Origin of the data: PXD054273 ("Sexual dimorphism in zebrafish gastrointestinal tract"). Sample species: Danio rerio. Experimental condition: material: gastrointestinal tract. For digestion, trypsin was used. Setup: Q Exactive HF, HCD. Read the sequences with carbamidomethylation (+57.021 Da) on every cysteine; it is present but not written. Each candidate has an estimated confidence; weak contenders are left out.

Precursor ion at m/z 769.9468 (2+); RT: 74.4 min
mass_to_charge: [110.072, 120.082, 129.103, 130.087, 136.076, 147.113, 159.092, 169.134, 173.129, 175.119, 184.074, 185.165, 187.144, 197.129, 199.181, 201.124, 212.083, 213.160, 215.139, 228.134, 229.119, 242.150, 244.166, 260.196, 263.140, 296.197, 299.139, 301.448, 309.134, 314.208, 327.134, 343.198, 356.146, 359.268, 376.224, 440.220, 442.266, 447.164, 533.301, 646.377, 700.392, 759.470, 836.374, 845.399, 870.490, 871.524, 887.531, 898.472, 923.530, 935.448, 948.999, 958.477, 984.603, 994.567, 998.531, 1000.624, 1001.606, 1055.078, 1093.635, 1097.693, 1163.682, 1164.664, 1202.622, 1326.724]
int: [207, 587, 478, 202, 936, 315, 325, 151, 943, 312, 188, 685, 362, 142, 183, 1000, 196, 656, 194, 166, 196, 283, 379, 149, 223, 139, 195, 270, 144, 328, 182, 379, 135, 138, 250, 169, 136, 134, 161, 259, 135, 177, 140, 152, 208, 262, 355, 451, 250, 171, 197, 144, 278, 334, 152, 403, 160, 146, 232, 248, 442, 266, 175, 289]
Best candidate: VLYYLQILSGELK, very high
Mods: none | Mass error: +2.3 ppm | Bonds covered: 10 of 12 | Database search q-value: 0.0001 | Measured neutral mass: 1537.879 Da
Annotation: 129.103 y1-H2O, 130.087 y1-NH3, 136.076 imm Y, 147.113 y1, 185.165 a2, 213.160 b2, 260.196 y2, 296.197 internal-ILS-H2O, 314.208 internal-ILS, 376.224 b3, 440.220 internal-LYY, 533.301 y5, 646.377 y6, 759.470 y7, 870.490 y8-NH3, 887.531 y8, 1000.624 y9, 1093.635 b9, 1163.682 y10, 1326.724 y11
Likely interfering peptide: TIQVLIDNAIVLVK [z=2] - 215.139 b2, 343.198 b3, 359.268 y3, 442.266 b4, 871.524 y8, 1097.693 y10